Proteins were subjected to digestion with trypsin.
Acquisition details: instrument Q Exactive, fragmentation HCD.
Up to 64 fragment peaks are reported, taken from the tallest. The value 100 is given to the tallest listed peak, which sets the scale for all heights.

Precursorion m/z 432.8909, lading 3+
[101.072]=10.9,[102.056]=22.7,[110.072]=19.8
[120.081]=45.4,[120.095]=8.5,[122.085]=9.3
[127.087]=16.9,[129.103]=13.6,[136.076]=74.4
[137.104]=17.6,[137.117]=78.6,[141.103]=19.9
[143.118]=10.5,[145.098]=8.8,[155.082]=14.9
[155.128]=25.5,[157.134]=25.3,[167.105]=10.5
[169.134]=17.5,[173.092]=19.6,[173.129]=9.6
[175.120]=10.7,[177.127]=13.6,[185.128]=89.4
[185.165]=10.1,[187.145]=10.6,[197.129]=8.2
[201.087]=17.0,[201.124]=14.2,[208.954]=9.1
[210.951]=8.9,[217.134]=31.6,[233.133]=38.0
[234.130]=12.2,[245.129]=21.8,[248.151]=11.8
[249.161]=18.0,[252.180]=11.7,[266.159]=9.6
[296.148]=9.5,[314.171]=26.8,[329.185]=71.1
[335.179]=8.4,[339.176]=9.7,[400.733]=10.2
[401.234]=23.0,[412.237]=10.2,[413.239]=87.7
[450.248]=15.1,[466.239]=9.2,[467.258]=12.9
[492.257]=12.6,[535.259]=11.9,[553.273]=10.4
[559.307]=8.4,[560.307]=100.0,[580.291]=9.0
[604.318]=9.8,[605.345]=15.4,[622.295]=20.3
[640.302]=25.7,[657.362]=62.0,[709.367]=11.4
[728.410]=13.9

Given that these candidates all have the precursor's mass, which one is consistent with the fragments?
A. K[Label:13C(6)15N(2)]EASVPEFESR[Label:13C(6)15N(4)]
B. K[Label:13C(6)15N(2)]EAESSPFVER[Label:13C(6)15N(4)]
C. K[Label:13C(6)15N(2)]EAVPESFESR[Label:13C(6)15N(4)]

K[Label:13C(6)15N(2)]EAESSPFVER[Label:13C(6)15N(4)] (B). Matched ions (b and y): 2 for A, 11 for B and 2 for C.

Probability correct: 0.99
Fragment matches:
102.056 imm(E)
120.081 imm(F)
173.092 internal-EA-CO
185.128 y_1
201.087 internal-EA
217.134 internal-PF-CO
245.129 internal-PF
248.151 b_2-H2O
266.159 b_2
314.171 y_2
329.185 y_5^2
413.239 y_3
466.239 b_4
492.257 b_9^2
535.259 b_5-H2O
553.273 b_5
560.307 y_4
622.295 b_6-H2O
640.302 b_6
657.362 y_5